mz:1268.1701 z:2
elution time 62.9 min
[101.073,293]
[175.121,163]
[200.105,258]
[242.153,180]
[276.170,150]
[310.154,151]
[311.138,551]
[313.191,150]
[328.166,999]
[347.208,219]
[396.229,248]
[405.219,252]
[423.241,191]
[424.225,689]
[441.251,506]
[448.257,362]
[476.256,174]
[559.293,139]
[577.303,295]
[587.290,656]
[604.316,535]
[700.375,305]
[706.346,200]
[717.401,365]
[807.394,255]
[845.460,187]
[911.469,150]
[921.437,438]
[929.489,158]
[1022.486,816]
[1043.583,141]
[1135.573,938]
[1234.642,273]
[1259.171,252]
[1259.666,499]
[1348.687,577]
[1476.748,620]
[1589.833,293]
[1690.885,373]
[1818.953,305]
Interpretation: QAQIYIQTLQNVLTNTEETATR
Match confidence: very strong
Modifications: none
Chemical formula: C108H179N31O39
Calculated monoisotopic mass: 2534.2976 Da
Precursor error: +11.0 ppm
Backbone bonds with an ion: 20 of 21
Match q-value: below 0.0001
Stretches of unproven order: Q1-A2
Peak assignments:
175.121: y1
276.170: y2
347.208: y3
448.257: y4
577.303: y5
706.346: y6
807.394: y7
921.437: y8
1022.486: y9
1135.573: y10
1234.642: y11
1348.687: y12
1476.748: y13
1589.833: y14
1690.885: y15
1818.953: y16
200.105: b2
328.166: b3
441.251: b4
604.316: b5
717.401: b6
845.460: b7
559.293: y5-H2O
310.154: b3-H2O
311.138: b3-NH3
423.241: b4-H2O
424.225: b4-NH3
587.290: b5-NH3
700.375: b6-NH3
929.489: b8-NH3
101.073: a1
1259.171: precursor-H2O++
1259.666: precursor-NH3++
242.153: internal QI
313.191: internal AQI
405.219: internal QIY
476.256: internal AQIY

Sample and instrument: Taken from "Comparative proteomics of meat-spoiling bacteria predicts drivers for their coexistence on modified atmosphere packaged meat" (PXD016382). Conditions of this sample: material: bacterial cells; medium: meat simulation medium; time: exponential growth phase. Digestion was done with trypsin. Spectra from Q Exactive HF-X, fragmentation method HCD.